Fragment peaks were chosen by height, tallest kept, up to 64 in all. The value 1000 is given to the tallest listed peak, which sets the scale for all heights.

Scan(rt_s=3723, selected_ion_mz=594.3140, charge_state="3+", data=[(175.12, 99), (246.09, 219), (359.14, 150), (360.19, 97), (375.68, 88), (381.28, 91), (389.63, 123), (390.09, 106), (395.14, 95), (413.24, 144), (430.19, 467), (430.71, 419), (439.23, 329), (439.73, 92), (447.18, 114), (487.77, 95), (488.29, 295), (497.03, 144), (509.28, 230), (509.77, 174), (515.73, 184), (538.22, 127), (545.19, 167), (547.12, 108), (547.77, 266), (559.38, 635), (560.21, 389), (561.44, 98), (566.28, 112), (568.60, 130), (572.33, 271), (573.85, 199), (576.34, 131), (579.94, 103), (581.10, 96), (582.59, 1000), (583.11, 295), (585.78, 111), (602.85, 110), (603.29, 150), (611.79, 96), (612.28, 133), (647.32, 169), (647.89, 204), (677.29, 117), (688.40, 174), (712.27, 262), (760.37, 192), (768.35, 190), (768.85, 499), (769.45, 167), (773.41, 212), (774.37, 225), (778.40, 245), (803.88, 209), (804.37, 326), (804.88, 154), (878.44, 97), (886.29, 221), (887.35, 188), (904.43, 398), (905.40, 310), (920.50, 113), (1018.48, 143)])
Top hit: (+304.21)-DLSGTVDTEAELAR (0.99)
Modifications: a TMTpro tag on the N-terminus
Monoisotopic mass: 1779.9175 Da
Mass error: +1.5 ppm
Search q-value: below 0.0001
From protein: Uncharacterized protein (KY5_3950, A0A291QBM5)
Residues the ladder does not order: D1-G4
Interpreted peaks:
175.12,y1
246.09,y2
359.14,y3
488.29,y4
559.38,y5
688.40,y6
395.14,y7++
904.43,y8
677.29,b4
778.40,b5
439.23,b6++
497.03,b7++
547.77,b8++
612.28,b9++
647.32,b10++
768.85,b12++
804.37,b13++
760.37,b5-H2O
487.77,b7-H2O++

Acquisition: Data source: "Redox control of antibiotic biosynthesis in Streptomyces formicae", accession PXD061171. The analysed material came from Streptomyces formicae. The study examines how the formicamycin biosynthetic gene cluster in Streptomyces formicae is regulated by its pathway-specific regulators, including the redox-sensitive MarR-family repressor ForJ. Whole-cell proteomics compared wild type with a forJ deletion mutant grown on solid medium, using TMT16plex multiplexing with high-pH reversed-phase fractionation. Conditions of this sample: material: whole-cell biomass; medium: SFM agar; time: 5 days growth. Digestion was done with trypsin. The spectra come from Orbitrap Eclipse, and fragmentation was by CID. MS2 resolution: low (0.5 m/z tolerance).